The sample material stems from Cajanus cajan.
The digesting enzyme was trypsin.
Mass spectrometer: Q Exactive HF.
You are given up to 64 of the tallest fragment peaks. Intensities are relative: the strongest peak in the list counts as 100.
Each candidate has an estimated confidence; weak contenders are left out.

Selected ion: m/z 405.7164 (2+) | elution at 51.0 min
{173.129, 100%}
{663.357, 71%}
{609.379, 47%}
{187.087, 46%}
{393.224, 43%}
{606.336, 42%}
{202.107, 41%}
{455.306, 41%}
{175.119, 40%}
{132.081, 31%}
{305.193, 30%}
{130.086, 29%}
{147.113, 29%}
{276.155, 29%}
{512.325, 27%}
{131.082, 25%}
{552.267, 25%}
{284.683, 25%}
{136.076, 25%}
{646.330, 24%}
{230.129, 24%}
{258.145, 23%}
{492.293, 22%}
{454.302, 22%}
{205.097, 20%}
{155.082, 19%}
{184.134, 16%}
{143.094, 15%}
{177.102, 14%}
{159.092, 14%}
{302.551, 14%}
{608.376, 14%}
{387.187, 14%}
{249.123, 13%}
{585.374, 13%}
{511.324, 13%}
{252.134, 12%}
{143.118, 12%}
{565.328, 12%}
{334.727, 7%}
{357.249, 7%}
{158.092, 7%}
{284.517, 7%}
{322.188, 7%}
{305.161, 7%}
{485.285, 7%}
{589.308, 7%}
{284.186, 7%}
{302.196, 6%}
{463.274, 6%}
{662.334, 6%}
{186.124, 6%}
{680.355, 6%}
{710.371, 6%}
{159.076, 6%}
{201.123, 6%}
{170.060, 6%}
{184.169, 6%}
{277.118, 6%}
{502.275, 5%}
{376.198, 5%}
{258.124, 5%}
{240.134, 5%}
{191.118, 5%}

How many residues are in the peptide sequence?
7 residues in total.

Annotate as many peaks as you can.
175.119 = y1 +R, 322.188 = y2 +F, 393.224 = y3 +A, 492.293 = y4 +V, 606.336 = y5 +N, 663.357 = y6 +G, 205.097 = b2 +FG, 158.092 = y1-NH3, 305.161 = y2-NH3, 376.198 = y3-NH3, 589.308 = y5-NH3, 646.330 = y6-NH3, 187.087 = b2-H2O, 177.102 = a2

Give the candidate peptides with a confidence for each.
- FGNVAFR (99%)

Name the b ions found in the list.
b2.

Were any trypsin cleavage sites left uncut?
The peptide contains none.

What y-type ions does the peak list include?
y1, y2, y3, y4, y5 and y6.